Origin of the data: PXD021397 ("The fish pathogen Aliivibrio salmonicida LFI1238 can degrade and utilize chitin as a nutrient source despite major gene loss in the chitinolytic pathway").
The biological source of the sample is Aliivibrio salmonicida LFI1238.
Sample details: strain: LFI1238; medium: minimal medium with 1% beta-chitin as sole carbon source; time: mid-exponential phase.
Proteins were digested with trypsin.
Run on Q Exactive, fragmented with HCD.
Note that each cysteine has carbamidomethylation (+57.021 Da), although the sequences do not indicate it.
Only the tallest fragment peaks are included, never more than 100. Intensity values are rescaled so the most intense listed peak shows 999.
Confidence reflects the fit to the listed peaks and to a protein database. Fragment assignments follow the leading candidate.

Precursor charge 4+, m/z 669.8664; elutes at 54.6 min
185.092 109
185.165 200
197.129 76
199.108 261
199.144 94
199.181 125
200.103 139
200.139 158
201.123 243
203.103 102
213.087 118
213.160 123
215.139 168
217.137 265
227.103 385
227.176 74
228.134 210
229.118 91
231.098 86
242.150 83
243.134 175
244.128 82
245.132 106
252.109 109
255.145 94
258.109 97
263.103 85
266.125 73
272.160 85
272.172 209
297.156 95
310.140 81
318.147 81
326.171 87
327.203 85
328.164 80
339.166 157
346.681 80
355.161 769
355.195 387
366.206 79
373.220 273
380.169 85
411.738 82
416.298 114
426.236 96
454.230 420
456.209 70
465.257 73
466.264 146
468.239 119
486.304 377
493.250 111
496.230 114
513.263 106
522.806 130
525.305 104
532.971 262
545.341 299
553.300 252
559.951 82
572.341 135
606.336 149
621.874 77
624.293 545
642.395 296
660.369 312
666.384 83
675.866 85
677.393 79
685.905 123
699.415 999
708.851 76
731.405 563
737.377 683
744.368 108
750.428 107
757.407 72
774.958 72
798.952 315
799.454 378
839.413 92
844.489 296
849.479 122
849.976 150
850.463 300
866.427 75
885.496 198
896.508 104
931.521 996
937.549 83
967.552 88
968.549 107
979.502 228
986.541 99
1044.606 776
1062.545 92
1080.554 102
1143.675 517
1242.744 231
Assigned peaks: 416.298 y3, 545.341 y4, 660.369 y5, 731.405 y6, 366.206 y6^2, 844.489 y7, 931.521 y8, 466.264 y8^2, 1044.606 y9, 522.806 y9^2, 1143.675 y10, 572.341 y10^2, 1242.744 y11, 621.874 y11^2, 685.905 y12^2, 750.428 y13^2, 798.952 y14^2, 532.971 y14^3, 849.479 y15^2, 245.132 b2, 496.230 b4, 624.293 b5, 737.377 b6, 850.463 b7, 979.502 b8, 1080.554 b9, 200.139 y3-NH3^2, 677.393 y12-NH3^2, 1062.545 b9-H2O, 708.851 b12-H2O^2, 217.137 a2, 468.239 a4, 185.165 VI-CO internal, 199.108 TP internal, 199.144 VV internal, 199.181 IL-CO internal, 201.123 IS internal, 203.103 ET-CO internal, 213.087 ET-H2O internal, 213.160 VI internal, 215.139 LE-CO internal, 227.103 PE internal, 227.176 IL internal, 228.134 IN internal, 231.098 ET internal, 242.150 QI internal, 243.134 LE internal, 252.109 NH internal, 258.109 EQ internal, 266.125 HQ internal, 272.160 SLA internal, 327.203 QVV internal, 355.161 PEQ internal, 380.169 NHQ internal, 454.230 PEQV internal, 456.209 TPEQ internal, 493.250 INHQ internal, 553.300 PEQVV internal, 666.384 PEQVVI internal, 799.454 y14^2 isotope, 849.976 y15^2 isotope
Proposed peptide: MINHQILETPEQVVISLADELKR
Assignment confidence: very strong
Elemental formula: C117H198N32O37S
Monoisotopic mass: 2675.4316 Da
Error: +1.8 ppm
Explained intensity: 70%
From protein: 6-phosphogluconolactonase (pgl, B6ERV6)
Position in protein: 1-23
Residues the ladder does not order: M1-I2, N3-H4, L21-R23